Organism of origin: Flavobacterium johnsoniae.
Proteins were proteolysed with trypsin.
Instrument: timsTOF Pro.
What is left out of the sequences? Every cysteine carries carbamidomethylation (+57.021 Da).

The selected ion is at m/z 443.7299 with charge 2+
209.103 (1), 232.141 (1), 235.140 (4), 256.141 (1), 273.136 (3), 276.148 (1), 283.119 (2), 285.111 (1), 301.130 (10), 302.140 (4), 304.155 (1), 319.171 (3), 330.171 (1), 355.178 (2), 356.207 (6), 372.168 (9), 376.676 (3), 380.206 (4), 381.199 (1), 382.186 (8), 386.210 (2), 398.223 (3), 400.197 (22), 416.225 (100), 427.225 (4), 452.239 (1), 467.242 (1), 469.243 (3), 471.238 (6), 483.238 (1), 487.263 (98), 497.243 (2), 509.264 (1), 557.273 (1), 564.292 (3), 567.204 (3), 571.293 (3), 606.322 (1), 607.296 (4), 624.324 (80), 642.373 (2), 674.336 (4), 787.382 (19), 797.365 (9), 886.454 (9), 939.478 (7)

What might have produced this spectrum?
VYHAPSGR
Posterior probability: 99%
Alternatives: none found

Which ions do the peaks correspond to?
209.103 int HA
232.141 y2
235.140 a2
273.136 int YH-CO
301.130 int YH
302.140 y3-NH3
304.155 y6-NH3^2+
319.171 y3
372.168 int YHA
382.186 b3-H2O
400.197 b3
416.225 y4
469.243 y5-H2O
471.238 b4
487.263 y5
606.322 y6-H2O
607.296 y6-NH3
624.324 y6
787.382 y7
886.454 p

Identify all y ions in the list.
y2, y3, y4, y5, y6 and y7.